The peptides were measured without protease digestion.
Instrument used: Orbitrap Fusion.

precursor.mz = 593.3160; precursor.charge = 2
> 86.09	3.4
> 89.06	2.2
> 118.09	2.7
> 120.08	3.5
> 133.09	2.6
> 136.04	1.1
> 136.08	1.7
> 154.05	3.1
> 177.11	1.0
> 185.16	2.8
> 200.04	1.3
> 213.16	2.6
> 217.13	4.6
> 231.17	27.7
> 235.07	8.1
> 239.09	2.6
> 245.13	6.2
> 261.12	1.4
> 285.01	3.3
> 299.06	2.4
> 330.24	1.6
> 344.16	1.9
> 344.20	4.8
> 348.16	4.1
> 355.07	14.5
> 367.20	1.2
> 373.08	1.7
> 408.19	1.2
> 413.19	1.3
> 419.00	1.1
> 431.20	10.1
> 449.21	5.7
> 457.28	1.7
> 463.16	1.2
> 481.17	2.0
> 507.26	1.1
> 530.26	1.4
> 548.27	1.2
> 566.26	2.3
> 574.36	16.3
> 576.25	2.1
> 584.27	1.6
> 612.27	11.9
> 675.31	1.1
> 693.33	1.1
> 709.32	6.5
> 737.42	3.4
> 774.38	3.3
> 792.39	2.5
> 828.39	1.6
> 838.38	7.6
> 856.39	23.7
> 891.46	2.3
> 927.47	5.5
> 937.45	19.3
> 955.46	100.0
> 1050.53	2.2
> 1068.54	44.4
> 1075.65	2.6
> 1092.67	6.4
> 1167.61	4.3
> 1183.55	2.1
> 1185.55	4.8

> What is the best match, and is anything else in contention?
SM[Oxidation]LTYPFVLV
Confidence: 0.99
Close rivals: n/a

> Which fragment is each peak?
y1 = 118.09; immonium F = 120.08; immonium Y = 136.08; y2-H2O = 213.16; int(PF-CO) = 217.13; y2 = 231.17; b2 = 235.07; int(PF) = 245.13; int(M[Oxidation]L) = 261.12; y3 = 330.24; int(PFV) = 344.20; b3 = 348.16; int(YPF) = 408.19; b4-H2O = 431.20; b4 = 449.21; int(PFVL) = 457.28; int(YPFV) = 507.26; b5-CH4SO = 548.27; y5 = 574.36; a5 = 584.27; b5 = 612.27; b6 = 709.32; y6 = 737.42; b7-CH4SO = 792.39; a7 = 828.39; b7-H2O = 838.38; b7 = 856.39; b8-CH4SO = 891.46; a8 = 927.47; b8-H2O = 937.45; b8 = 955.46; b9-H2O = 1050.53; b9 = 1068.54

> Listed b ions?
b2, b3, b4, b5, b6, b7, b8 and b9.

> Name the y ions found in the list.
y1, y2, y3, y5 and y6.

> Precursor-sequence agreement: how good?
With a calculated m/z of 593.3148, the error comes to +1.9 ppm.